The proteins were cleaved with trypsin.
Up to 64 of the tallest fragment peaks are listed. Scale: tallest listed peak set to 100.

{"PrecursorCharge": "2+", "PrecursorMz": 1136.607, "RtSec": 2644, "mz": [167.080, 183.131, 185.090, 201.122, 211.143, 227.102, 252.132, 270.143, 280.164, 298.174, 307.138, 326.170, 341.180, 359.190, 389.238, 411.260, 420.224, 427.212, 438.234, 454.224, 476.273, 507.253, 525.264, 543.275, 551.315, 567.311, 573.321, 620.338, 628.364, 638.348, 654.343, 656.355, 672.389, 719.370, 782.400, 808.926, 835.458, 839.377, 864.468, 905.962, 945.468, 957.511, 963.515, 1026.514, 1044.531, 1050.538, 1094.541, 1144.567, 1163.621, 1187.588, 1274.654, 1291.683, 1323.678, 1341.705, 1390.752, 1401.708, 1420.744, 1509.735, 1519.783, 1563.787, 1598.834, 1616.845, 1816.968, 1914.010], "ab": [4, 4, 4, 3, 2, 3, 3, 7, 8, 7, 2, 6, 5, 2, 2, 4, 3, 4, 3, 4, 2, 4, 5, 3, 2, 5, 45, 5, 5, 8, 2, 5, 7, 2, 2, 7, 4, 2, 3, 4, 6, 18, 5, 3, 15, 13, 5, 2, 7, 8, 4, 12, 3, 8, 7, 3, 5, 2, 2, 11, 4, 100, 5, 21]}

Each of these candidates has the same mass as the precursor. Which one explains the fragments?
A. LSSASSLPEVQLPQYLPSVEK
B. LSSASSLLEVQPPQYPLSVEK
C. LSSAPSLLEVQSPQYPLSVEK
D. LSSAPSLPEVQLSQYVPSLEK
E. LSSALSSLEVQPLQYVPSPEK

LSSAPSLPEVQLSQYVPSLEK, option D. Count the b and y ions that match: 7 for A, 7 for B, 12 for C, 20 for D and 6 for E.

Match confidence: near certain, 99%
Identified fragments: 1616.845 (y14) | 573.321 (y5) | 1914.010 (y17) | 957.511 (y17++) | 1050.538 (y9) | 1291.683 (y11) | 638.348 (b7-H2O) | 280.164 (internal PSL-H2O) | 808.926 (y14++) | 298.174 (internal PSL) | 1163.621 (y10) | 270.143 (b3-H2O) | 672.389 (y6) | 1390.752 (y12) | 326.170 (internal PEV) | 567.311 (internal PEVQL) | 341.180 (b4-H2O) | 525.264 (b6-H2O) | 963.515 (y8) | 1816.968 (y16) | 656.355 (b7) | 628.364 (a7) | 1598.834 (y14-H2O) | 835.458 (y7) | 167.080 (internal PS-H2O) | 185.090 (internal PS) | 1274.654 (y11-NH3) | 227.102 (internal PE) | 438.234 (b5-H2O) | 543.275 (b6) | 201.122 (b2) | 476.273 (y4) | 389.238 (y3) | 211.143 (internal LP) | 359.190 (b4) | 1519.783 (y13) | 654.343 (internal PEVQLS)